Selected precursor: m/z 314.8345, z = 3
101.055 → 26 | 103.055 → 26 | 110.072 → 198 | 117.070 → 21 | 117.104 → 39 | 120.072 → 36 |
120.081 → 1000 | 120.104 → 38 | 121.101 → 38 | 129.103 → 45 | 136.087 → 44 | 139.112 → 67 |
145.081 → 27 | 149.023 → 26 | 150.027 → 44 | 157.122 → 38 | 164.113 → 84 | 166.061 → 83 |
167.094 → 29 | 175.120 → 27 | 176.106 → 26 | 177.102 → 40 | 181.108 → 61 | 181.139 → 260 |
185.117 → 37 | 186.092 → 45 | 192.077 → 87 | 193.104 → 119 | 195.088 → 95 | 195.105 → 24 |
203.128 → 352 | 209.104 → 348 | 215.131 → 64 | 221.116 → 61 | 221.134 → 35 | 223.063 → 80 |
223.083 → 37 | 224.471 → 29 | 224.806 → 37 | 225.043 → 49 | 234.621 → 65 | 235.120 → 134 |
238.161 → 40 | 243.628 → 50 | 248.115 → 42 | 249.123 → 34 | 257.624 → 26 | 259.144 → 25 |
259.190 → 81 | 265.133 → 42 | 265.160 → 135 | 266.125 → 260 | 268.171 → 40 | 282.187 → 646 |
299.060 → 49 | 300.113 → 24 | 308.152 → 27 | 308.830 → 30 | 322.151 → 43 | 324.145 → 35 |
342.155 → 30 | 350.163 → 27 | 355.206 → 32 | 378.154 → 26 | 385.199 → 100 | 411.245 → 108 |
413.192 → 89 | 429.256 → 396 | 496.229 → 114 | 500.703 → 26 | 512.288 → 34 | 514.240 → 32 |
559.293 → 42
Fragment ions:
y1: 181.139
y2: 282.187
y3: 429.256
y3^2+: 215.131
b2: 209.104
b3: 266.125
b4: 413.192
b5: 514.240
b5^2+: 257.624
y1-NH3: 164.113
y2-NH3: 265.160
y3-H2O: 411.245
y4-H2O: 512.288
b3-H2O: 248.115
b5-H2O: 496.229
b6-H2O^2+: 322.151
a2: 181.108
a4: 385.199
p-H2O^3+: 308.830
internal HG-CO: 167.094
internal HG: 195.088
internal FT: 249.123
internal HGF: 342.155
imm(H): 110.072
imm(F): 120.081
Candidates, best first:
- AHGFTFTR(+6)	near certain
Chemical formula: C37[13C]6H61N13O11
Monoisotopic mass: 941.4815 Da
Precursor error: +0.2 ppm
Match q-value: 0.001
Protein match: Pyruvate dehydrogenase E1 component subunit alpha, somatic form, mitochondrial (PDHA1, P08559)
Residues whose order the peaks leave open: A1-H2

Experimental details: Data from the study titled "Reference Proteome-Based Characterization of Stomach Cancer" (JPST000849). The analysed material came from Homo sapiens. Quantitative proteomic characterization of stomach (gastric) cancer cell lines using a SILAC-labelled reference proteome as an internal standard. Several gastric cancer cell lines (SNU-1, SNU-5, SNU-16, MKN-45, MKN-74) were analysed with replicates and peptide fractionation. Experimental condition: strain: SNU-1; material: cells; health: stomach cancer; fraction: fraction 7. The sample was digested using trypsin. Instrument = Q Exactive; fragmentation = HCD.